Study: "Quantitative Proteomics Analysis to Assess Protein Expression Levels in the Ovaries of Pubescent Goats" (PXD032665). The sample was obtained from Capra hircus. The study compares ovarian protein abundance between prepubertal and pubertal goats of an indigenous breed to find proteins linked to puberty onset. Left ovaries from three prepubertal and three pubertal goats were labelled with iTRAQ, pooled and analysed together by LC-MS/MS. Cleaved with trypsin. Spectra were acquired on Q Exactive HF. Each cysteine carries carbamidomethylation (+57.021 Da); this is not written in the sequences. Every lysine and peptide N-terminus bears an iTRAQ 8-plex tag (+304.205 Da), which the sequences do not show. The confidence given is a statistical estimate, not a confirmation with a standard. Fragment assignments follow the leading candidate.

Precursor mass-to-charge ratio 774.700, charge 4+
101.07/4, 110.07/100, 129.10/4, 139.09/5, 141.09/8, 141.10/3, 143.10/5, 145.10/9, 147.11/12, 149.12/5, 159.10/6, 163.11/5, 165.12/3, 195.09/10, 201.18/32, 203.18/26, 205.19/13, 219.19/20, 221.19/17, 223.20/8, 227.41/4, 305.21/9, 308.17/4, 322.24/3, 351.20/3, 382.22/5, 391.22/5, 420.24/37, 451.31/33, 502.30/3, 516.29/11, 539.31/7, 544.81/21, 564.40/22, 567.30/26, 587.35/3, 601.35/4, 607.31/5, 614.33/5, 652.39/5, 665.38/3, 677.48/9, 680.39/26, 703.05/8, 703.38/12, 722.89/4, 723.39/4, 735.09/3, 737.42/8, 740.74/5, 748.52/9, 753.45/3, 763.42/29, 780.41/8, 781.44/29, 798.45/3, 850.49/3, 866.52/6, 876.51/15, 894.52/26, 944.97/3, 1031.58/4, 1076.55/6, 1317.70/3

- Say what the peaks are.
  451.31	y1
564.40	y2
677.48	y3
748.52	y4
420.24	b1
567.30	b2
680.39	b3
781.44	b4
894.52	b5
1031.58	b6
516.29	b6^2+
544.81	b7^2+
601.35	b8^2+
665.38	b9^2+
722.89	b10^2+
780.41	b11^2+
703.05	b13^3+
740.74	b14^3+
763.42	b4-H2O
876.51	b5-H2O
539.31	a2
652.39	a3
866.52	a5
195.09	int. HG
308.17	int. LHG
101.07	Q immonium
110.07	H immonium
305.21	cleaved tag
703.38	b13^3+ isotope
723.39	b10^2+ isotope

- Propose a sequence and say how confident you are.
    DFLTLHGLQDDKDLQALLK | confident

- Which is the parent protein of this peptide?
  Phosphoinositide phospholipase C (A0A8C2PI37), residues 247 to 265 (not unique: other genes encoding it, 2).